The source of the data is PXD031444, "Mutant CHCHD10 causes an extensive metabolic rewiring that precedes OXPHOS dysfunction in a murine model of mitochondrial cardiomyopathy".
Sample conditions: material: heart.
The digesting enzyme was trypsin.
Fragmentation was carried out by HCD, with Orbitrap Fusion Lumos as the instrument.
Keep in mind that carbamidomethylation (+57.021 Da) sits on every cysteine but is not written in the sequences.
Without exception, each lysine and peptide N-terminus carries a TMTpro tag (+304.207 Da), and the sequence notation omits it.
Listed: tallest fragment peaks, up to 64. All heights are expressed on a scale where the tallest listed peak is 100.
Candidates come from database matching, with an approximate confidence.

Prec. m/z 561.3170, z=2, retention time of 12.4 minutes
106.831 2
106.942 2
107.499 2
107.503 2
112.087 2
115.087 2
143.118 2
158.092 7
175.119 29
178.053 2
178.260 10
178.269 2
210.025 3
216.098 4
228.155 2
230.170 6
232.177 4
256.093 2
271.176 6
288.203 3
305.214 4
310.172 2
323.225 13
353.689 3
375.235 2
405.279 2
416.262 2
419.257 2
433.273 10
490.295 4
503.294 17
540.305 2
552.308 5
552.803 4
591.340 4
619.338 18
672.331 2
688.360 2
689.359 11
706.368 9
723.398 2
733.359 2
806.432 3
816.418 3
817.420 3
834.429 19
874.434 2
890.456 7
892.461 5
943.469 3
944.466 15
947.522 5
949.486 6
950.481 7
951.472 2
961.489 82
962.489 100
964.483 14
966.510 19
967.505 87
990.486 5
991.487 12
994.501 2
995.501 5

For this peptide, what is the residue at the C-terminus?
It is arginine (R).

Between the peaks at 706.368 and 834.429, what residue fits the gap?
gap=128.061; residue=glutamine (Q); residue mass=128.059

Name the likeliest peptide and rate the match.
  QGESQLR (0.98)

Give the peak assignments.
175.119 [y1], 288.203 [y2], 416.262 [y3], 503.294 [y4], 689.359 [y6], 433.273 [b1], 490.295 [b2], 619.338 [b3], 706.368 [b4], 834.429 [b5], 947.522 [b6], 158.092 [y1-NH3], 271.176 [y2-NH3], 672.331 [y6-NH3], 688.360 [b4-H2O], 816.418 [b5-H2O], 405.279 [a1], 591.340 [a3], 806.432 [a5], 552.308 [p-H2O^2], 552.803 [p-NH3^2], 112.087 [immonium R-NH3], 305.214 [intact tag]

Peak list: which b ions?
b1, b2, b3, b4, b5 and b6.

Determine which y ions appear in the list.
y1, y2, y3, y4 and y6.